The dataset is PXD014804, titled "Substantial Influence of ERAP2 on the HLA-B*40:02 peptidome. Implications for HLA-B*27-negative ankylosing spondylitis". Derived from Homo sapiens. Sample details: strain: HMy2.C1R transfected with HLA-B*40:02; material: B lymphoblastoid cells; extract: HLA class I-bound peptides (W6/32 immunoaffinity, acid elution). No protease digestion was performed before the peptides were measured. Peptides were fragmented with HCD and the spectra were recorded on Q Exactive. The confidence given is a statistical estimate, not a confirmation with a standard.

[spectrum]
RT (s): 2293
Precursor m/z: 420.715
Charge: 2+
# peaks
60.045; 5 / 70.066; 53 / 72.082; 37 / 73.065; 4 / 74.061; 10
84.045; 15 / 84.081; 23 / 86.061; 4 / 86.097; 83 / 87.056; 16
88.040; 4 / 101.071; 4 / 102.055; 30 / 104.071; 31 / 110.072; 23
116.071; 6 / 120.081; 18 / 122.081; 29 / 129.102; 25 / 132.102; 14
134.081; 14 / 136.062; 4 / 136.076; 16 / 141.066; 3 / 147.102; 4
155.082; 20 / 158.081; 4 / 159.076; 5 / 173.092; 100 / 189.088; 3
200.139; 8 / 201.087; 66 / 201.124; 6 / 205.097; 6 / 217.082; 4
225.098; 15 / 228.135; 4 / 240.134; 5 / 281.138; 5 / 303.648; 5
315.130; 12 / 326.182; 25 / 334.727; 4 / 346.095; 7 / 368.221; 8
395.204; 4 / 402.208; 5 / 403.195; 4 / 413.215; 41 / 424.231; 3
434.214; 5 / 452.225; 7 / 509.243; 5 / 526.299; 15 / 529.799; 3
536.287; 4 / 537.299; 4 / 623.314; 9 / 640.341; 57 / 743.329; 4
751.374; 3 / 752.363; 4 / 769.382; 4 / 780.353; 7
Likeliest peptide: AENISHGL
Assignment confidence: 99%
PTMs: none; Elemental formula: C35H57N11O13; Calculated mass: 839.4137 Da; Matched intensity: 58%; Backbone bonds with an ion: 6 of 7; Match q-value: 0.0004; Precursor neutral mass: 839.415 Da; Residues the ladder does not order: H6-G7
Fragment matches:
| m/z | ion |
|---|---|
| 132.102 | y1+ |
| 326.182 | y3+ |
| 413.215 | y4+ |
| 526.299 | y5+ |
| 640.341 | y6+ |
| 769.382 | y7+ |
| 201.087 | b2+ |
| 315.130 | b3+ |
| 395.204 | y4-H2O+ |
| 623.314 | y6-NH3+ |
| 751.374 | y7-H2O+ |
| 752.363 | y7-NH3+ |
| 173.092 | a2+ |
| 200.139 | int NI-CO |
| 201.124 | int IS |
| 225.098 | int SH |
| 228.135 | int NI |
| 452.225 | int NISH |
| 60.045 | S immonium |
| 84.045 | E-H2O immonium |
| 86.097 | L/I immonium |
| 87.056 | N immonium |
| 102.055 | E immonium |
| 110.072 | H immonium |